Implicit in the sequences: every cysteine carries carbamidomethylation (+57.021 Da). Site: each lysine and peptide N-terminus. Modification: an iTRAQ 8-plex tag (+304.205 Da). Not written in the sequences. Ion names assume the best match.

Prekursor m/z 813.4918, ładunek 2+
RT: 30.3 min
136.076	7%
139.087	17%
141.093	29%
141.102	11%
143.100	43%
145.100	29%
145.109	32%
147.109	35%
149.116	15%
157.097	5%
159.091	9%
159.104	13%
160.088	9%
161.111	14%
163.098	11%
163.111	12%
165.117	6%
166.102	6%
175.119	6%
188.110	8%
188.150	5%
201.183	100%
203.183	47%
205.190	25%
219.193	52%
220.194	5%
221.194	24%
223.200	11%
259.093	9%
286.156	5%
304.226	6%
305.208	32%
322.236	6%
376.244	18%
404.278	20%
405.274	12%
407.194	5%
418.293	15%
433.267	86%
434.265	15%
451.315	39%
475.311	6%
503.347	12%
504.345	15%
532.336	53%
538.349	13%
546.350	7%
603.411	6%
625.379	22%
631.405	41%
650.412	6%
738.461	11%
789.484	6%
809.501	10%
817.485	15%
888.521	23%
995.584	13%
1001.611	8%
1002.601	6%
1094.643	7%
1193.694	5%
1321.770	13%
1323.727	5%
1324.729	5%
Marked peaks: 451.315 y1; 538.349 y2; 625.379 y3; 738.461 y4; 809.501 y5; 995.584 y6; 1094.643 y7; 433.267 b1; 532.336 b2; 631.405 b3; 817.485 b4; 888.521 b5; 1001.611 b6; 405.274 a1; 504.345 a2; 603.411 a3; 789.484 a4; 159.091 immonium W
Proposed peptide: QVVWAISSK, 99%
Modified residues: only the fixed ones; Molecular formula: C61[13C]14H124N18[15N]2O19; Explained intensity: 34%; Backbone bonds with an ion: 8 of 8; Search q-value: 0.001; Source protein: Putative oxidoreductase (MAE_11790, B0JSV7); Residues: 406-414; Residues whose order the peaks leave open: none

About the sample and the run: The analysed material came from Microcystis aeruginosa. Sample conditions: strain: FACHB-905; material: cells; medium: BG-11 with varied phosphorus; time: 7 days; mixed conditions: phosphorus 5.4 mg/L (2 replicates), 0.054 mg/L (3 replicates), 0 mg/L (3 replicates); fraction: SCX fraction 7. Digested with trypsin. The instrument in this experiment was Q Exactive HF; ions were fragmented by HCD.